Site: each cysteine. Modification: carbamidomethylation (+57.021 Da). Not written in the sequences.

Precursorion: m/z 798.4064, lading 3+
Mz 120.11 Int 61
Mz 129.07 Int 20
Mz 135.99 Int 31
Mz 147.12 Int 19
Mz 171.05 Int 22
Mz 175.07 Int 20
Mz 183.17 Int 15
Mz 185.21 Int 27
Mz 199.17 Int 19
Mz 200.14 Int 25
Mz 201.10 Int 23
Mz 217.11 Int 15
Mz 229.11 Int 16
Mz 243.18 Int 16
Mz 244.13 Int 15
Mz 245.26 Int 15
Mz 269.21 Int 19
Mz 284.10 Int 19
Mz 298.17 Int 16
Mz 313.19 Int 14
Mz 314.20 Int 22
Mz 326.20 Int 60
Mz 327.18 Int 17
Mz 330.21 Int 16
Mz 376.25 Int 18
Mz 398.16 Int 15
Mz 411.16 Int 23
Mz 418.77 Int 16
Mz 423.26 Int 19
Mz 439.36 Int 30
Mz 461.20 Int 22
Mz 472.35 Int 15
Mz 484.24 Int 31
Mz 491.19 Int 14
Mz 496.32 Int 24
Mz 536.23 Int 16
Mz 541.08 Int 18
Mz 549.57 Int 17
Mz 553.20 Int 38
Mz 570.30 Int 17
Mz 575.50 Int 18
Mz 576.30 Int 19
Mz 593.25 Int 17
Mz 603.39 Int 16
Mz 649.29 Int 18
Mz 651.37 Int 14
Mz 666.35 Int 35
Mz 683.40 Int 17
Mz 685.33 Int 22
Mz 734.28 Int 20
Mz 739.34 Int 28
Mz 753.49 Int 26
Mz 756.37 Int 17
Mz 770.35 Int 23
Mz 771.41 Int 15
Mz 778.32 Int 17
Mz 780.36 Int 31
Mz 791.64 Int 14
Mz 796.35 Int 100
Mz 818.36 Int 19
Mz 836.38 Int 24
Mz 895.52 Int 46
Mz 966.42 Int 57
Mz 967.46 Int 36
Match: [Delta:H(2)C(2)]-AGNGLGGLSTMLSEIAVGYDNSLK
Confidence: high
Theoretical neutral mass: 2392.1944 Da | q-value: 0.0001 | From protein: Uncharacterized protein (SPN3US_0022, G5DEB5) | Taxon: Salmonella phage | Measured neutral mass: 2392.197 Da
Peaks accounted for: y1 = 147.12, y4 = 461.20, y5 = 576.30, y6 = 739.34, y7 = 796.35, y8 = 895.52, y9 = 966.42, y14²⁺ = 770.35, b3 = 269.21, b4 = 326.20, b5 = 439.36, b6 = 496.32, b7 = 553.20, b8 = 666.35, b9 = 753.49, b13²⁺ = 593.25, y1-H2O = 129.07, y2-NH3 = 243.18, y3-NH3 = 330.21, b7-NH3 = 536.23, b10-H2O = 836.38, Y immonium = 135.99, y9 13C = 967.46

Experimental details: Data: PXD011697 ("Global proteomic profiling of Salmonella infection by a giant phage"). Taxon: Salmonella phage SPN3US. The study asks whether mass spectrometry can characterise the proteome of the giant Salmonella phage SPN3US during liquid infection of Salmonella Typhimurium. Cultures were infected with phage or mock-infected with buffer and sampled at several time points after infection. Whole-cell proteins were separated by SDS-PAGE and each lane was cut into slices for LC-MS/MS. Experimental condition: material: cells; medium: M9CA medium with glucose. The enzyme used for digestion was trypsin. The spectra were recorded on Orbitrap Fusion Lumos. Expect fragment mass errors of up to 0.5 m/z.